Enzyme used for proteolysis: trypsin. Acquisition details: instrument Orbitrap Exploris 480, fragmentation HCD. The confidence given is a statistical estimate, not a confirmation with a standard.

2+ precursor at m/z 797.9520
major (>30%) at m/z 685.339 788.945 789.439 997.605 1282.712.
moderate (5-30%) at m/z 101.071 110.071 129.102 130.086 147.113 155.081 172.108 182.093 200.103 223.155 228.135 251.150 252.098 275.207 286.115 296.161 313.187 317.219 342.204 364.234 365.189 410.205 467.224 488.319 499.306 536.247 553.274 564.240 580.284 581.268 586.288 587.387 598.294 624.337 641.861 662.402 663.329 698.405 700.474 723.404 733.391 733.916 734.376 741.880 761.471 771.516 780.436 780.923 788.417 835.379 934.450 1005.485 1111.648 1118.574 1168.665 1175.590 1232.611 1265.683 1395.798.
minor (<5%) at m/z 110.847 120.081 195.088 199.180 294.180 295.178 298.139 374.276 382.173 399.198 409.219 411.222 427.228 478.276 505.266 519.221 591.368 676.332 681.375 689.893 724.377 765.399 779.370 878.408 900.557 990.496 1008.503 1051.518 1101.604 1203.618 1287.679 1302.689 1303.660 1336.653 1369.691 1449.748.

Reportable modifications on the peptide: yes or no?
None.

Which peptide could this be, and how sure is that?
{"QALNGNPEALVNVKK": "99%"}

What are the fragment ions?
y9 = 997.605 | parent-NH3++ = 789.439 | parent-H2O++ = 788.945 | y12 = 1282.712 | b2 = 200.103 | y1-H2O = 129.102 | y11 = 1168.665 | b3 = 313.187 | y4 = 488.319 | y1 = 147.113 | b6-NH3 = 581.268 | y2 = 275.207 | y10 = 1111.648 | y13 = 1395.798 | y13++ = 698.405 | b5-NH3 = 467.224 | a2 = 172.108 | y7 = 771.516 | y5 = 587.387 | internal-LN = 228.135 | b6 = 598.294 | y6 = 700.474 | y12++ = 641.861 | b6-H2O = 580.284 | internal-PEALVN = 624.337 | b3-NH3 = 296.161 | y9++ = 499.306 | a1 = 101.071 | b4-NH3 = 410.205 | y1-NH3 = 130.086 | internal-NGN = 286.115 | b2-H2O = 182.093 | y12-NH3 = 1265.683 | y14++ = 733.916 | b13-NH3 = 1303.660 | b4 = 427.228 | y8 = 900.557 | b10 = 1008.503 | b10-H2O = 990.496 | b3-H2O = 295.178 | b4-H2O = 409.219 | internal-PEA = 298.139 | y3 = 374.276 | b12-H2O = 1203.618 | internal-LNGN = 399.198 | y13-NH3++ = 689.893 | b13-H2O = 1302.689 | b9-NH3 = 878.408 | internal-PEAL = 411.222
Likely also present: ILHGGLAVGDSGSDGIK, 2+, precursor 798.42. Ions: y3 = 317.219 | b3 = 364.234 | b5 = 478.276 | b7 = 662.402 | y7 = 663.329 | b8 = 761.471 | y9 = 835.379 | y10 = 934.450 | y11 = 1005.485 | y12 = 1118.574 | y13 = 1175.590 | y14 = 1232.611 | b15 = 1336.653